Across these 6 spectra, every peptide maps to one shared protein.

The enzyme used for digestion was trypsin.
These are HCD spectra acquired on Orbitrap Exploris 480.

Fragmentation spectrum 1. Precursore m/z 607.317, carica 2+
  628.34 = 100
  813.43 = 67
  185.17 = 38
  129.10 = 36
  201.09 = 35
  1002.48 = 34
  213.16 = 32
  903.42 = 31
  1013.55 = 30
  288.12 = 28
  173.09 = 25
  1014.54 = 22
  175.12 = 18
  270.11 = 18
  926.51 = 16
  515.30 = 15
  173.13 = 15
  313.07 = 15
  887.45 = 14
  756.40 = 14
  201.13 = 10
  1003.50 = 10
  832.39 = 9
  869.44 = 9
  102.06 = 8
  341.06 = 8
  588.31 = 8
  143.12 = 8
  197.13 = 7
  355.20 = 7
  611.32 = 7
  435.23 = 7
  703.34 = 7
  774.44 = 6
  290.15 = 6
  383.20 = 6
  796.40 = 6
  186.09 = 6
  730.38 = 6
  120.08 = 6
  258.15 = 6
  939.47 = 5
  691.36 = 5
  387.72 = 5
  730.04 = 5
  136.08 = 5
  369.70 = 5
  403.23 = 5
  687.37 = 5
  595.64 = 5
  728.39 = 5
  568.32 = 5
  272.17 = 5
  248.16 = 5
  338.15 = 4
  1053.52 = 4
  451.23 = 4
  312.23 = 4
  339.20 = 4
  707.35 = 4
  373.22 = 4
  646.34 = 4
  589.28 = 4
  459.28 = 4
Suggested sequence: AESLGQPQLDR, almost certain, 99%
Identified fragments:
  628.34 = 100 [y5+]
  813.43 = 67 [y7+]
  185.17 = 38 [?]
  129.10 = 36 [?]
  201.09 = 35 [b2+]
  1002.48 = 34 [?]
  213.16 = 32 [?]
  903.42 = 31 [?]
  1013.55 = 30 [y9+]
  288.12 = 28 [b3+]
  173.09 = 25 [a2+]
  1014.54 = 22 [?]
  175.12 = 18 [y1+]
  270.11 = 18 [b3-H2O+]
  926.51 = 16 [y8+]
  515.30 = 15 [?]
  173.13 = 15 [int(SL-CO)]
  313.07 = 15 [?]
  887.45 = 14 [?]
  756.40 = 14 [y6+]
  201.13 = 10 [int(SL)]
  1003.50 = 10 [?]
  832.39 = 9 [?]
  869.44 = 9 [?]
  102.06 = 8 [immonium E]
  341.06 = 8 [?]
  588.31 = 8 [?]
  143.12 = 8 [?]
  197.13 = 7 [?]
  355.20 = 7 [?]
  611.32 = 7 [y5-NH3+]
  435.23 = 7 [?]
  703.34 = 7 [?]
  774.44 = 6 [?]
  290.15 = 6 [y2+]
  383.20 = 6 [b4-H2O+]
  796.40 = 6 [y7-NH3+]
  186.09 = 6 [int(GQ)]
  730.38 = 6 [?]
  120.08 = 6 [?]
  258.15 = 6 [int(SLG)]
  939.47 = 5 [?]
  691.36 = 5 [?]
  387.72 = 5 [?]
  730.04 = 5 [?]
  136.08 = 5 [?]
  369.70 = 5 [y6-H2O++]
  403.23 = 5 [y3+]
  687.37 = 5 [?]
  595.64 = 5 [?]
  728.39 = 5 [?]
  568.32 = 5 [?]
  272.17 = 5 [?]
  248.16 = 5 [?]
  338.15 = 4 [?]
  1053.52 = 4 [?]
  451.23 = 4 [?]
  312.23 = 4 [?]
  339.20 = 4 [int(PQL)]
  707.35 = 4 [?]
  373.22 = 4 [?]
  646.34 = 4 [?]
  589.28 = 4 [?]
  459.28 = 4 [?]

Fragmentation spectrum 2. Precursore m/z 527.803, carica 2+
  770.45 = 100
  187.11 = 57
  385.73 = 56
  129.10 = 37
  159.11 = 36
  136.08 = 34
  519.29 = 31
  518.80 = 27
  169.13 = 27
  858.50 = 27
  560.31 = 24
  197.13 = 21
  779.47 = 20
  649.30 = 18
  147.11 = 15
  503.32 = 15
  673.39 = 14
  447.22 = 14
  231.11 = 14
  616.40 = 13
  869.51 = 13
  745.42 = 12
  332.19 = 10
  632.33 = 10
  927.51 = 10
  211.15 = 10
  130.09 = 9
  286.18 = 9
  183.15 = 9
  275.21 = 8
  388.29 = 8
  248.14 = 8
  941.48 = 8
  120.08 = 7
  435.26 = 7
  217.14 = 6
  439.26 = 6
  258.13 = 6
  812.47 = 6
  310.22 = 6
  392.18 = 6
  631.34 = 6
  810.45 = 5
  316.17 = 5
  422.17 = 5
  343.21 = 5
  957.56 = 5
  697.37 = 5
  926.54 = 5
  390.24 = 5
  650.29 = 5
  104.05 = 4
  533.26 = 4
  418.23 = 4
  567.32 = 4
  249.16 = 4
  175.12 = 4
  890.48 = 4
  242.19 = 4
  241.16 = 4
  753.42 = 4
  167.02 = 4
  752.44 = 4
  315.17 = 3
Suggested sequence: QFYLDLKK, almost certain, 99%
Identified fragments:
  770.45 = 100 [?]
  187.11 = 57 [?]
  385.73 = 56 [?]
  129.10 = 37 [y1-H2O+]
  159.11 = 36 [?]
  136.08 = 34 [immonium Y]
  519.29 = 31 [precursor-NH3++]
  518.80 = 27 [precursor-H2O++]
  169.13 = 27 [?]
  858.50 = 27 [?]
  560.31 = 24 [?]
  197.13 = 21 [?]
  779.47 = 20 [y6+]
  649.30 = 18 [b5-H2O+]
  147.11 = 15 [y1+]
  503.32 = 15 [y4+]
  673.39 = 14 [?]
  447.22 = 14 [?]
  231.11 = 14 [?]
  616.40 = 13 [y5+]
  869.51 = 13 [?]
  745.42 = 12 [?]
  332.19 = 10 [?]
  632.33 = 10 [?]
  927.51 = 10 [?]
  211.15 = 10 [?]
  130.09 = 9 [y1-NH3+]
  286.18 = 9 [?]
  183.15 = 9 [?]
  275.21 = 8 [y2+]
  388.29 = 8 [y3+]
  248.14 = 8 [a2+]
  941.48 = 8 [?]
  120.08 = 7 [immonium F]
  435.26 = 7 [?]
  217.14 = 6 [?]
  439.26 = 6 [?]
  258.13 = 6 [b2-H2O+]
  812.47 = 6 [?]
  310.22 = 6 [?]
  392.18 = 6 [int(YLD)]
  631.34 = 6 [?]
  810.45 = 5 [?]
  316.17 = 5 [?]
  422.17 = 5 [b3-NH3+]
  343.21 = 5 [?]
  957.56 = 5 [?]
  697.37 = 5 [?]
  926.54 = 5 [y7+]
  390.24 = 5 [y6++]
  650.29 = 5 [?]
  104.05 = 4 [?]
  533.26 = 4 [?]
  418.23 = 4 [?]
  567.32 = 4 [?]
  249.16 = 4 [?]
  175.12 = 4 [?]
  890.48 = 4 [b7-H2O+]
  242.19 = 4 [?]
  241.16 = 4 [?]
  753.42 = 4 [?]
  167.02 = 4 [?]
  752.44 = 4 [?]
  315.17 = 3 [?]
Probably mixed in: SVVPLIDQGK [z=2] - b2+ 187.11, b3+ 286.18, y3+ 332.19, y4+ 447.22, y5+ 560.31, y6+ 673.39, y7+ 770.45, y8+ 869.51

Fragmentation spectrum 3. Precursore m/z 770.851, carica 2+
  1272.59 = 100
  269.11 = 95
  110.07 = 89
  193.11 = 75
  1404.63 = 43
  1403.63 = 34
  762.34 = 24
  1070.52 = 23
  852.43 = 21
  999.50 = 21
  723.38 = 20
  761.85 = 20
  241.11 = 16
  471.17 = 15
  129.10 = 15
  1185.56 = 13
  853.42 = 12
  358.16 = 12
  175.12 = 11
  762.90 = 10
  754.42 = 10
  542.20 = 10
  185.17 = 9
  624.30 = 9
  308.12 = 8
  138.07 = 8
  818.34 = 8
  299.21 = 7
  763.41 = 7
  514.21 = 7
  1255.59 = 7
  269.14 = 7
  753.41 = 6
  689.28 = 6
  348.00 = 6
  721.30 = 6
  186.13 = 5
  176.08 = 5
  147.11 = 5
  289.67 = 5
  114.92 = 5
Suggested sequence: HMSDAFEVTYQGR, almost certain, 99%
Identified fragments:
  1272.59 = 100 [y11+]
  269.11 = 95 [b2+]
  110.07 = 89 [immonium H]
  193.11 = 75 [?]
  1404.63 = 43 [y12+ iso1]
  1403.63 = 34 [y12+]
  762.34 = 24 [precursor-NH3++]
  1070.52 = 23 [y9+]
  852.43 = 21 [y7+]
  999.50 = 21 [y8+]
  723.38 = 20 [y6+]
  761.85 = 20 [precursor-H2O++]
  241.11 = 16 [a2+]
  471.17 = 15 [b4+]
  129.10 = 15 [?]
  1185.56 = 13 [y10+]
  853.42 = 12 [?]
  358.16 = 12 [?]
  175.12 = 11 [y1+]
  762.90 = 10 [?]
  754.42 = 10 [?]
  542.20 = 10 [b5+]
  185.17 = 9 [?]
  624.30 = 9 [y5+]
  308.12 = 8 [?]
  138.07 = 8 [?]
  818.34 = 8 [?]
  299.21 = 7 [?]
  763.41 = 7 [?]
  514.21 = 7 [a5+]
  1255.59 = 7 [?]
  269.14 = 7 [?]
  753.41 = 6 [?]
  689.28 = 6 [b6+]
  348.00 = 6 [?]
  721.30 = 6 [?]
  186.13 = 5 [?]
  176.08 = 5 [?]
  147.11 = 5 [?]
  289.67 = 5 [?]
  114.92 = 5 [?]

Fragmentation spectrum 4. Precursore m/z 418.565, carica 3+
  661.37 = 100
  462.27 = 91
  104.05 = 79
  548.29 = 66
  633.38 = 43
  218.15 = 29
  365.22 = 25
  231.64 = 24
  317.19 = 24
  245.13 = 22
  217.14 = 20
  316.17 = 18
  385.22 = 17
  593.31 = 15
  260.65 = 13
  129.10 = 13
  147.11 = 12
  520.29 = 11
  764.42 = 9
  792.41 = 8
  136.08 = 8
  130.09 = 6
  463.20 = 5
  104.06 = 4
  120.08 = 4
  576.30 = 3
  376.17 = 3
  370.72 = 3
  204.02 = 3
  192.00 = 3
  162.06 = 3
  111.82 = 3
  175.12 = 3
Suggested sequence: IRDYLMPFAK, almost certain, 99%
Identified fragments:
  661.37 = 100 [b5+]
  462.27 = 91 [y4+]
  104.05 = 79 [immonium M]
  548.29 = 66 [b4+]
  633.38 = 43 [a5+]
  218.15 = 29 [y2+]
  365.22 = 25 [y3+]
  231.64 = 24 [y4++]
  317.19 = 24 [?]
  245.13 = 22 [int(LM)]
  217.14 = 20 [?]
  316.17 = 18 [int(PFA)]
  385.22 = 17 [b3+]
  593.31 = 15 [y5+]
  260.65 = 13 [?]
  129.10 = 13 [y1-H2O+]
  147.11 = 12 [y1+]
  520.29 = 11 [a4+]
  764.42 = 9 [a6+]
  792.41 = 8 [b6+]
  136.08 = 8 [immonium Y]
  130.09 = 6 [y1-NH3+]
  463.20 = 5 [?]
  104.06 = 4 [?]
  120.08 = 4 [immonium F]
  576.30 = 3 [y5-NH3+]
  376.17 = 3 [int(MPF)]
  370.72 = 3 [?]
  204.02 = 3 [?]
  192.00 = 3 [?]
  162.06 = 3 [?]
  111.82 = 3 [?]
  175.12 = 3 [?]

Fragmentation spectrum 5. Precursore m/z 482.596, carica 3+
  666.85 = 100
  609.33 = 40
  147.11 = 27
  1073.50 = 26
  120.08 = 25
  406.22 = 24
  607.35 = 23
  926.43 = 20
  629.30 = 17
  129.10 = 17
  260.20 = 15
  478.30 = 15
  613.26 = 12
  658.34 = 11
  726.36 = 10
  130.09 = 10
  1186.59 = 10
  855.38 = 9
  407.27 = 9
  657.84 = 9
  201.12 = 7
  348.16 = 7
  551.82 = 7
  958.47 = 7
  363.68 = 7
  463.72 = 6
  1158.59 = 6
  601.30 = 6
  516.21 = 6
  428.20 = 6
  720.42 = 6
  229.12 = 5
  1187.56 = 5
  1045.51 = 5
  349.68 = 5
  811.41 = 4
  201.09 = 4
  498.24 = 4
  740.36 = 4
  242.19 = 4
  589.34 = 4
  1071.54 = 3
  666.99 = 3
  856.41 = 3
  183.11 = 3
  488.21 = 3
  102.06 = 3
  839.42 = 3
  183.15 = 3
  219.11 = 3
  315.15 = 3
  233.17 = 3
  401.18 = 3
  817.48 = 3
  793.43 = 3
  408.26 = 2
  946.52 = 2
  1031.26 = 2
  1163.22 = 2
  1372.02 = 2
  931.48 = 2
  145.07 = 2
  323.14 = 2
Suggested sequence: IDDREPLEAFIK, almost certain, 99%
Identified fragments:
  666.85 = 100 [y11++]
  609.33 = 40 [y10++]
  147.11 = 27 [y1+]
  1073.50 = 26 [?]
  120.08 = 25 [immonium F]
  406.22 = 24 [?]
  607.35 = 23 [y5+]
  926.43 = 20 [?]
  629.30 = 17 [b5+]
  129.10 = 17 [y1-H2O+]
  260.20 = 15 [y2+]
  478.30 = 15 [y4+]
  613.26 = 12 [?]
  658.34 = 11 [y11-NH3++]
  726.36 = 10 [b6+]
  130.09 = 10 [y1-NH3+]
  1186.59 = 10 [b10+]
  855.38 = 9 [?]
  407.27 = 9 [y3+]
  657.84 = 9 [y11-H2O++]
  201.12 = 7 [a2+]
  348.16 = 7 [int(EAF)]
  551.82 = 7 [y9++]
  958.47 = 7 [?]
  363.68 = 7 [b6++]
  463.72 = 6 [?]
  1158.59 = 6 [a10+]
  601.30 = 6 [?]
  516.21 = 6 [int(DDRE)]
  428.20 = 6 [?]
  720.42 = 6 [y6+]
  229.12 = 5 [b2+]
  1187.56 = 5 [?]
  1045.51 = 5 [?]
  349.68 = 5 [?]
  811.41 = 4 [?]
  201.09 = 4 [int(EA)]
  498.24 = 4 [int(DREP)]
  740.36 = 4 [?]
  242.19 = 4 [y2-H2O+]
  589.34 = 4 [y5-H2O+]
  1071.54 = 3 [?]
  666.99 = 3 [?]
  856.41 = 3 [?]
  183.11 = 3 [?]
  488.21 = 3 [?]
  102.06 = 3 [immonium E]
  839.42 = 3 [b7+]
  183.15 = 3 [?]
  219.11 = 3 [int(AF)]
  315.15 = 3 [b5++]
  233.17 = 3 [?]
  401.18 = 3 [int(DRE)]
  817.48 = 3 [y7+]
  793.43 = 3 [?]
  408.26 = 2 [?]
  946.52 = 2 [y8+]
  1031.26 = 2 [?]
  1163.22 = 2 [?]
  1372.02 = 2 [?]
  931.48 = 2 [?]
  145.07 = 2 [?]
  323.14 = 2 [?]

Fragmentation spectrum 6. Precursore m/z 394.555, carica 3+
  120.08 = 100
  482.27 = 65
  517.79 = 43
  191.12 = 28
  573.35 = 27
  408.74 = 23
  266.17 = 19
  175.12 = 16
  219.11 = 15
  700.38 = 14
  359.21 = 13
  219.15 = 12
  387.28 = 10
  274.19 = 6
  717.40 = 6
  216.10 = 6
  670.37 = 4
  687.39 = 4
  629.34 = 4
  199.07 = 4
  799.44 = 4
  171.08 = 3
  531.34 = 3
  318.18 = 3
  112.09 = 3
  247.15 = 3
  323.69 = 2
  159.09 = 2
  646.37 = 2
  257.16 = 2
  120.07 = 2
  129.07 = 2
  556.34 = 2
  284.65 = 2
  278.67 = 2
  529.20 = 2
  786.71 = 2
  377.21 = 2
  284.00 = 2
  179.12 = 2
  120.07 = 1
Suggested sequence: FAFVADSIRR, almost certain, 99%
Identified fragments:
  120.08 = 100 [immonium F]
  482.27 = 65 [y8++]
  517.79 = 43 [y9++]
  191.12 = 28 [a2+]
  573.35 = 27 [?]
  408.74 = 23 [y7++]
  266.17 = 19 [y4++]
  175.12 = 16 [y1+]
  219.11 = 15 [b2+]
  700.38 = 14 [y6-NH3+]
  359.21 = 13 [y6++]
  219.15 = 12 [int(FV-CO)]
  387.28 = 10 [?]
  274.19 = 6 [?]
  717.40 = 6 [y6+]
  216.10 = 6 [?]
  670.37 = 4 [?]
  687.39 = 4 [?]
  629.34 = 4 [y5-NH3+]
  199.07 = 4 [?]
  799.44 = 4 [y7-NH3+]
  171.08 = 3 [?]
  531.34 = 3 [y4+]
  318.18 = 3 [int(AFV)]
  112.09 = 3 [immonium R-NH3]
  247.15 = 3 [int(FV)]
  323.69 = 2 [y5++]
  159.09 = 2 [?]
  646.37 = 2 [y5+]
  257.16 = 2 [y4-H2O++]
  120.07 = 2 [?]
  129.07 = 2 [?]
  556.34 = 2 [?]
  284.65 = 2 [?]
  278.67 = 2 [?]
  529.20 = 2 [?]
  786.71 = 2 [?]
  377.21 = 2 [?]
  284.00 = 2 [?]
  179.12 = 2 [?]
  120.07 = 1 [?]

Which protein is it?
ATPase (C3Y92_05965, A0A4P6HI36, Solidesulfovibrio carbinolicus).

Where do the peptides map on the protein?
FAFVADSIRR (227-236), IRDYLMPFAK (270-279), QFYLDLKK (467-474), AESLGQPQLDR (486-496), HMSDAFEVTYQGR (630-642), IDDREPLEAFIK (1158-1169).

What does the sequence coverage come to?
5% of the sequence (64 out of 1243 residues).